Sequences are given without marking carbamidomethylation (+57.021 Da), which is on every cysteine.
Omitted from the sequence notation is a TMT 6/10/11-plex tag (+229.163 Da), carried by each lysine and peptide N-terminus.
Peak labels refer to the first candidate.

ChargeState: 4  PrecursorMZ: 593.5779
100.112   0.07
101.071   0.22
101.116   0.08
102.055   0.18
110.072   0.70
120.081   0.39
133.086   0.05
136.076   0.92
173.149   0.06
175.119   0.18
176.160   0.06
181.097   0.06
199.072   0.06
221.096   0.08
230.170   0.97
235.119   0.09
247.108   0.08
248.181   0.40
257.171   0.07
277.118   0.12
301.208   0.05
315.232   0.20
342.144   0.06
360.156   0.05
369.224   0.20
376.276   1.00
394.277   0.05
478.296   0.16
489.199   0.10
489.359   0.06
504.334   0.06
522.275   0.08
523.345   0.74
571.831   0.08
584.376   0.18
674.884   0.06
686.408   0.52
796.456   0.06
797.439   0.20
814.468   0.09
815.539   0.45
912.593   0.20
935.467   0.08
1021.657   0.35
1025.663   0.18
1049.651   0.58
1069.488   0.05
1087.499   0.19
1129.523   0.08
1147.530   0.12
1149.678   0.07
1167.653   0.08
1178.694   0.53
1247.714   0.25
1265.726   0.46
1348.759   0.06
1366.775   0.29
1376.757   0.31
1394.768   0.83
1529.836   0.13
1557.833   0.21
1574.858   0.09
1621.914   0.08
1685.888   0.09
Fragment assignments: y1 (376.276); whole tag (230.170); Imm-Y (136.076); b8 (1394.768); y2 (523.345); Imm-H (110.072); b5 (1049.651); b6 (1178.694); y3 (686.408); b7 (1265.726); b3 (815.539); Imm-F (120.081); a5 (1021.657); b8-H2O (1376.757); a8 (1366.775); b7-H2O (1247.714); Imm-Q (101.071); b9 (1557.833); y4-NH3 (797.439); b4 (912.593); Imm-E (102.055); a9 (1529.836); b10 (1685.888); int(PH) (235.119); y4 (814.468); y4-H2O (796.456)
Proposed sequence: VKEPHESEYQYFK (confidence 99%)
Elemental formula: C102[13C]12H170N21[15N]3O30
Backbone bonds with an ion: 10 of 12
Source protein: Alanine dehydrogenase 1 (ald1, P63478)
Protein positions: 72-84
Taxon: Staphylococcus aureus
Precursor neutral mass: 2370.282 Da

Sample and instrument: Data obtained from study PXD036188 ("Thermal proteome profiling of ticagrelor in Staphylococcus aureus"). Source species: Staphylococcus aureus. Conditions of this sample: tmt mix: ticagrelor doses and temperatures (2D thermal proteome profiling). The digesting enzyme was trypsin. The peptides were measured on Q Exactive.